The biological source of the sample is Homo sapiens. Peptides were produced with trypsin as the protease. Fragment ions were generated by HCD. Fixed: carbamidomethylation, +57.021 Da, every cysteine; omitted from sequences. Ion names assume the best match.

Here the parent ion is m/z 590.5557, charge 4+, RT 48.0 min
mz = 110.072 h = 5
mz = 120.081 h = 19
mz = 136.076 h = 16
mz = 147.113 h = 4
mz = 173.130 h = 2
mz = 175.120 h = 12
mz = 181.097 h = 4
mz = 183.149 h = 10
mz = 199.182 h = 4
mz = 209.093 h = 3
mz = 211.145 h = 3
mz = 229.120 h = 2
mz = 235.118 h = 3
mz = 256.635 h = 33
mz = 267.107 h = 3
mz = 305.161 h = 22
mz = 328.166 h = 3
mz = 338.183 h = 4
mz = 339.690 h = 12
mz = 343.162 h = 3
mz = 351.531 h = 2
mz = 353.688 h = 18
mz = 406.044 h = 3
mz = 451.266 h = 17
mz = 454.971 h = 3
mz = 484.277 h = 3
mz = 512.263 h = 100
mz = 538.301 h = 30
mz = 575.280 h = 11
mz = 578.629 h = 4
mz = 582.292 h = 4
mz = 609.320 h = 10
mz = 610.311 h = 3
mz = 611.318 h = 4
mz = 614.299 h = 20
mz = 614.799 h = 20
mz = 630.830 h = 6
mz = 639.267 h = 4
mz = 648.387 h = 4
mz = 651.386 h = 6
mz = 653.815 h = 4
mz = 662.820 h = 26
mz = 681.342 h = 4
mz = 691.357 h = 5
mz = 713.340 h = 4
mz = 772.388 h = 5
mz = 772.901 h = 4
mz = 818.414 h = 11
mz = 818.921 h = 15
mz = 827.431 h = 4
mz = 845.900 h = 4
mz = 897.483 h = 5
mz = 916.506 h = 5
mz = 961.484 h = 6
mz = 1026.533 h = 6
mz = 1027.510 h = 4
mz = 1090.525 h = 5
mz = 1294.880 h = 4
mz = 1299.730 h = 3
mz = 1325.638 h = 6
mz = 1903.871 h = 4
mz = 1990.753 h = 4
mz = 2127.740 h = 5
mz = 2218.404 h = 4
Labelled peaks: 175.120 -> y1 +R | 338.183 -> y2 +Y | 451.266 -> y3 +L | 538.301 -> y4 +S | 651.386 -> y5 +L | 961.484 -> y7 +YM(+15.99) | 1090.525 -> y8 +E | 614.299 -> y9^2 +H | 662.820 -> y10^2 +P | 713.340 -> y11^2 +T | 818.414 -> y13^2 +PI | 897.483 -> y7-CH4SO | 1026.533 -> y8-CH4SO | 653.815 -> y10-H2O^2 | 681.342 -> y11-CH4SO^2 | 209.093 -> b2-H2O | 512.263 -> b4-H2O | 256.635 -> b4-H2O^2 | 609.320 -> b5-H2O | 305.161 -> b5-H2O^2 | 353.688 -> b6-H2O^2 | 916.506 -> b8-H2O | 691.357 -> b12-NH3^2 | 772.388 -> b13-H2O^2 | 845.900 -> b14-H2O^2 | 183.149 -> internal-PI-CO | 211.145 -> internal-PI | 235.118 -> internal-PH | 267.107 -> internal-HE | 110.072 -> imm. H | 120.081 -> imm. F | 136.076 -> imm. Y | 614.799 -> y9^2 isotope | 818.921 -> y13^2 isotope
Peptide: EPFRPPPITPHEYM(+15.99)LSLYR
Chance of being right: 99%
Elemental formula: C110H163N27O29S | Monoisotopic mass: 2358.1831 Da | Matched intensity: 78% | Backbone bonds with an ion: 11 of 18 | From protein: Growth/differentiation factor 5 (GDF5, P43026) | Order not shown by the fragments: E1-P6, P7-I8, Y13-M14